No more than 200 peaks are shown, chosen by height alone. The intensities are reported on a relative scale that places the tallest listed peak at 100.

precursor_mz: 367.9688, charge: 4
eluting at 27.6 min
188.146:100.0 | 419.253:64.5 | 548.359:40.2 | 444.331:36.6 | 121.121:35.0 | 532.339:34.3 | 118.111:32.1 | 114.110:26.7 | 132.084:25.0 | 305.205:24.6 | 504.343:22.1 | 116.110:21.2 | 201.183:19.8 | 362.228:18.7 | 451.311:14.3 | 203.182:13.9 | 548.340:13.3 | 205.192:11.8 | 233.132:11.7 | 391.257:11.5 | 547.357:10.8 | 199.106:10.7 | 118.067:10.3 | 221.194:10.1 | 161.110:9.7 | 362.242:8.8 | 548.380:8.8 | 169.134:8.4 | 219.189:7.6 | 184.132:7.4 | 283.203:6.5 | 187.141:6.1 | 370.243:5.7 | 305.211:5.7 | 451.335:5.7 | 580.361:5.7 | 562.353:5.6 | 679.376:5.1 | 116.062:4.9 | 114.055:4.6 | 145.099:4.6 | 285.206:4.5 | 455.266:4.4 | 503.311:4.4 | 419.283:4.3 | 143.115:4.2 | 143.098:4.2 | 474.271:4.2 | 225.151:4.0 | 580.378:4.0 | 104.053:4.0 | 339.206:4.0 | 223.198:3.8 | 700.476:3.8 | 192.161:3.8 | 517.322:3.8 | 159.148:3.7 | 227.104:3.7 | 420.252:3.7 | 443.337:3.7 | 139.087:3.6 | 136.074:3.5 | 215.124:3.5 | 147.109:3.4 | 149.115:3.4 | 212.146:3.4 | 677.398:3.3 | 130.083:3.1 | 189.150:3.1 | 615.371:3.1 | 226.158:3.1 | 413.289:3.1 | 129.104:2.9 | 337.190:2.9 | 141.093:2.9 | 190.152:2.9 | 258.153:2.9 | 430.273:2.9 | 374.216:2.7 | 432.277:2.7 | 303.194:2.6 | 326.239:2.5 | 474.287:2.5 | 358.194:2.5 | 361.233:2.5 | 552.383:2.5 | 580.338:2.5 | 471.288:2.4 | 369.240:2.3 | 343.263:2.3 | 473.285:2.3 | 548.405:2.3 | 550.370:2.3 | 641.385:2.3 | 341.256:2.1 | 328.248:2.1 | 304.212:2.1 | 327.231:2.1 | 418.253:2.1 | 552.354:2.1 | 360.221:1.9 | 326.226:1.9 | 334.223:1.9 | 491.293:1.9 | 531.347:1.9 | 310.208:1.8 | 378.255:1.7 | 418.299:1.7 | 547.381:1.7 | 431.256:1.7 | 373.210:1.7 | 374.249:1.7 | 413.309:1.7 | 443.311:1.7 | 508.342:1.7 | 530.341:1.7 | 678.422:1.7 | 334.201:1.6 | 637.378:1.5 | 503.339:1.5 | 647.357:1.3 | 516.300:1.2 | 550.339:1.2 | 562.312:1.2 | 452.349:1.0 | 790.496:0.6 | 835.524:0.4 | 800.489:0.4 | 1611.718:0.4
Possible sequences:
1) [+304.2054]-GGIM[+15.9949]LPEK[+304.2054] (prob. 99%)
Modified residues: an iTRAQ 8-plex tag on the N-terminus, oxidation on M4 and an iTRAQ 8-plex tag on K8 | Molecular formula: C51[13C]14H113N15[15N]2O18S | Calculated mass: 1467.8581 Da | Error: -8.1 ppm | Intensity explained: 34% | Bond coverage: 7 of 7 | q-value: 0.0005 | Species: Felis catus | Order taken from the database: none
Peaks accounted for: 451.311 [y1]; 226.158 [y1++]; 580.361 [y2]; 677.398 [y3]; 339.206 [y3++]; 790.496 [y4]; 362.228 [b1]; 419.253 [b2]; 532.339 [b3]; 679.376 [b4]; 562.353 [y2-H2O]; 615.371 [b4-CH4SO]; 391.257 [a2]; 504.343 [a3]; 104.053 [imm(M)]; 305.211 [cleaved tag]; 114.110 [tag reporter]; 116.110 [tag reporter]; 118.111 [tag reporter]; 121.121 [tag reporter]; 420.252 [b2 M+1]

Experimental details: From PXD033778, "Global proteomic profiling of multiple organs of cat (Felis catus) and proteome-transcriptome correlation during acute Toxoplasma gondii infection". Sample species: Felis catus. The sample: time: 7 days post-infection. Cleavage enzyme: trypsin. Measurements were performed with TripleTOF 5600 as the instrument.